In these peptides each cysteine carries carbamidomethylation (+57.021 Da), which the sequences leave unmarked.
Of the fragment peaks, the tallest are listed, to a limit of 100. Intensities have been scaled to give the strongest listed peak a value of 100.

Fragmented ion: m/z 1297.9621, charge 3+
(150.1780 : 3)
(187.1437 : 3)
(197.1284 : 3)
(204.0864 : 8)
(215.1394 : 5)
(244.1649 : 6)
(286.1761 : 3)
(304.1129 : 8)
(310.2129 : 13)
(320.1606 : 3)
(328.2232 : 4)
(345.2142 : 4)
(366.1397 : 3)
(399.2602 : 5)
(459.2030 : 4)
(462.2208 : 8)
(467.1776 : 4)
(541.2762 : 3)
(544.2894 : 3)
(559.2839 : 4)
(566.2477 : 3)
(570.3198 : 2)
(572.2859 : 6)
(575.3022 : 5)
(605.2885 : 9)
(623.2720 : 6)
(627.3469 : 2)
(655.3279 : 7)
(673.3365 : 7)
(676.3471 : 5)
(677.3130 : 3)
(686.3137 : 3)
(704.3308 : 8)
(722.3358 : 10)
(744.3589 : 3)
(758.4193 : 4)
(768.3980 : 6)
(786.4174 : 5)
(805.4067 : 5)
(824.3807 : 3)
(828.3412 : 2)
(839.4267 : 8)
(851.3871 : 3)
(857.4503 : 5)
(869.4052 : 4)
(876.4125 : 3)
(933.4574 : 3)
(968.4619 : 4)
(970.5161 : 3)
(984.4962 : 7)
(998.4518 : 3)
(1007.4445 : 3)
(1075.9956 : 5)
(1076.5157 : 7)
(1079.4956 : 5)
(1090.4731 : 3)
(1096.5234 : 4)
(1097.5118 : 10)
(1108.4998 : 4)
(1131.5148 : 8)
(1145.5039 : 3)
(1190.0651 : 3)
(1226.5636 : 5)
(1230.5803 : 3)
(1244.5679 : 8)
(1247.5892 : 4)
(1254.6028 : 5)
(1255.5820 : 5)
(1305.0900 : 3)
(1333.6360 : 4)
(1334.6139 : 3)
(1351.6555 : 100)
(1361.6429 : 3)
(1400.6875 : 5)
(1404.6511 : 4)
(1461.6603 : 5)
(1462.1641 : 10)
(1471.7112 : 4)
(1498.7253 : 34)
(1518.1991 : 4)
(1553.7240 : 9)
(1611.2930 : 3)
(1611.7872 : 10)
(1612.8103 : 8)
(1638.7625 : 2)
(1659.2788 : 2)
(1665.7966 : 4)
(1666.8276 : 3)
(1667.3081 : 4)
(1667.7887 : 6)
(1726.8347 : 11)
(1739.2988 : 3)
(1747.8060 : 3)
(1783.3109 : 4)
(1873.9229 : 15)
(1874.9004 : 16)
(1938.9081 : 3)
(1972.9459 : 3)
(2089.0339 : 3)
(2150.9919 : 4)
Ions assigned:
| m/z | ion |
|---|---|
| 462.22 | y4 |
| 575.30 | y5 |
| 676.35 | y6 |
| 839.43 | y7 |
| 968.46 | y8 |
| 1131.51 | y9 |
| 1230.58 | y10 |
| 1400.69 | y12 |
| 1471.71 | y13 |
| 1665.80 | y15 |
| 1938.91 | y17 |
| 2150.99 | y19 |
| 1076.00 | y19++ |
| 1404.65 | y25++ |
| 1461.66 | y26++ |
| 1518.20 | y27++ |
| 1553.72 | y28++ |
| 1638.76 | y30++ |
| 1667.31 | y31++ |
| 215.14 | b2 |
| 328.22 | b3 |
| 399.26 | b4 |
| 559.28 | b5 |
| 673.34 | b7 |
| 786.42 | b8 |
| 857.45 | b9 |
| 970.52 | b10 |
| 1659.28 | b31++ |
| 197.13 | b2-H2O |
| 310.21 | b3-H2O |
| 541.28 | b5-H2O |
| 655.33 | b7-H2O |
| 768.40 | b8-H2O |
| 187.14 | a2 |
| 758.42 | a8 |
| 286.18 | int(TLA) |
| 1462.16 | y26++ isotope |
ID: LTLACGGIALNSLDDLNPDCLGHAGLVYEYTLGEEK - very high
Molecular formula: C169H267N43O58S2
Theoretical neutral mass: 3890.8707 Da
Error: -1.6 ppm
Cleavages seen: 22 of 35
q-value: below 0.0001
Organism: Bos taurus
Precursor neutral mass: 3890.864 Da
Residues the ladder does not order: L1-T2, S12-N17, P18-D19, C20-L21, G22-H23, G25-L26, G33-K36

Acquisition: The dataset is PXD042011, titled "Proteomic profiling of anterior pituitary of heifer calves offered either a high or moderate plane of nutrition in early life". Derived from Bos taurus. The sample: material: anterior pituitary; time: 21 weeks of age. Digested with trypsin. Instrument: Q Exactive HF; fragmentation: HCD.